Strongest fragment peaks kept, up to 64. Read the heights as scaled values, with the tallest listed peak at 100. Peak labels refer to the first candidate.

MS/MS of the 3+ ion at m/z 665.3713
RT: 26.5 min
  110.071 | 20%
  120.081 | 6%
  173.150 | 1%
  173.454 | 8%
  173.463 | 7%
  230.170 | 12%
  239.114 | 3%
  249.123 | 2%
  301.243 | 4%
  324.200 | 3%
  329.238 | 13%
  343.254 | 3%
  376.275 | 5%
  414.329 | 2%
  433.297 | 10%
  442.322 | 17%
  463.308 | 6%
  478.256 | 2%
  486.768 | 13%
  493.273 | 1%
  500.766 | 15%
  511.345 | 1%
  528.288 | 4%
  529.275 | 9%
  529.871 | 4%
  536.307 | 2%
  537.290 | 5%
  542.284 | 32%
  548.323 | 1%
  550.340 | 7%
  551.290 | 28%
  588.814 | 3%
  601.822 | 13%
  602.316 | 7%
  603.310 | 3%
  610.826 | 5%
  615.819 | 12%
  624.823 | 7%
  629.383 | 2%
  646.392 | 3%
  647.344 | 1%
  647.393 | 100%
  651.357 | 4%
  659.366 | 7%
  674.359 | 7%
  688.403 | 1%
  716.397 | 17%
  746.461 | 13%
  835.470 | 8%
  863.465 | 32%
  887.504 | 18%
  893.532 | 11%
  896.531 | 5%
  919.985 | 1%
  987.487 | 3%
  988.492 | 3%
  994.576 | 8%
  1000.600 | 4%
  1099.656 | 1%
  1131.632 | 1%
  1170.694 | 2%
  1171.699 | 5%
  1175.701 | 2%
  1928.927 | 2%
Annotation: 376.275 -> y1, 463.308 -> y2, 550.340 -> y3, 647.393 -> y4, 324.200 -> y4++, 746.461 -> y5, 893.532 -> y6, 994.576 -> y7, 1131.632 -> y8, 329.238 -> b1, 442.322 -> b2, 716.397 -> b4, 863.465 -> b5, 500.766 -> b6++, 551.290 -> b7++, 624.823 -> b8++, 674.359 -> b9++, 629.383 -> y4-H2O, 542.284 -> b7-H2O++, 615.819 -> b8-H2O++, 301.243 -> a1, 414.329 -> a2, 688.403 -> a4, 835.470 -> a5, 659.366 -> parent-H2O+++, 239.114 -> int(HT), 249.123 -> int(TF), 110.071 -> Imm-H, 120.081 -> Imm-F, 230.170 -> cleaved tag
Candidates:
#1 (tmt)-VLC(cam)NFHTFVPSSK(tmt) (prob. 99%)
Mods: a TMT 6/10/11-plex tag on the N-terminus, carbamidomethylation on C3 and a TMT 6/10/11-plex tag on K13
Formula: C86[13C]8H146N20[15N]2O23S
Theoretical neutral mass: 1993.0861 Da
Mass error: +3.0 ppm
Bond coverage: 11 of 12
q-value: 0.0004
Order not fixed by the main ion series: C3-N4

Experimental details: Sampled organism(s): Homo sapiens. The enzyme used for digestion was trypsin. These are HCD spectra acquired on Orbitrap Fusion.